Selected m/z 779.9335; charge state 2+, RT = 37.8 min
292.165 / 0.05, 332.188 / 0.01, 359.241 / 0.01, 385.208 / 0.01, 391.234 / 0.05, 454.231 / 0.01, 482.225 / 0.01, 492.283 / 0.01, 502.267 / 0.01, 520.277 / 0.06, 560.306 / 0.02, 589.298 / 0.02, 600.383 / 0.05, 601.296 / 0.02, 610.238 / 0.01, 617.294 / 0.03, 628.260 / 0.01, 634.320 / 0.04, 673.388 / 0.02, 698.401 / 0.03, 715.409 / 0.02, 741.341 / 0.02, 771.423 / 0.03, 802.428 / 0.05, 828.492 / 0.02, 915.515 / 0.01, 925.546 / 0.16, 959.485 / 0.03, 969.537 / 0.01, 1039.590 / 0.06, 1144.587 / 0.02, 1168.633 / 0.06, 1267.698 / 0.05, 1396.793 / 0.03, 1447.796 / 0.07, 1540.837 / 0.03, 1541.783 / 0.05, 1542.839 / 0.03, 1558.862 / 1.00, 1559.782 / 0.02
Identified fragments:
292.165	b2
359.241	y3
391.234	b3
454.231	int. ENPI
492.283	a4
502.267	b4-H2O
520.277	b4
600.383	y5
617.294	b5-NH3
634.320	b5
698.401	y12(2+)
715.409	y6
771.423	parent-NH3(2+)
828.492	y7
925.546	y8
959.485	b8
1039.590	y9
1168.633	y10
1267.698	y11
1558.862	parent
Sequence: YKVENPIDQIIAR
Confidence: secure
Close rivals: none close
Chemical formula: C70H115N19O21
Error: +0.6 ppm
Matched intensity: 79%
Cleavages seen: 9 of 12
Protein: Membrane protein insertase YidC (yidC, B8H1E8)
Location: 594-606
Order not shown by the fragments: Q9-I10, I11-R13
Further peaks fit a co-eluting peptide: QSSLDNLEIDLNAK (2+, m/z 780.40): y5 560.306, y6 673.388, y7 802.428, y8 915.515, y10 1144.587

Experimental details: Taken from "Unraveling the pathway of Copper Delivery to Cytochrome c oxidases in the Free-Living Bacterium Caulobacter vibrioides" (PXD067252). Sample origin: Caulobacter vibrioides NA1000. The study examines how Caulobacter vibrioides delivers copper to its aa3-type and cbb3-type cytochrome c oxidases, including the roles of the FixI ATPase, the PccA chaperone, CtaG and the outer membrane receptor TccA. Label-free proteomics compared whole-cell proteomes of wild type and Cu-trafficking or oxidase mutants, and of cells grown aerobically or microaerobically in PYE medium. Sample conditions: strain: NA1000; material: whole cells. Cleavage enzyme: trypsin. The data come from timsTOF Pro.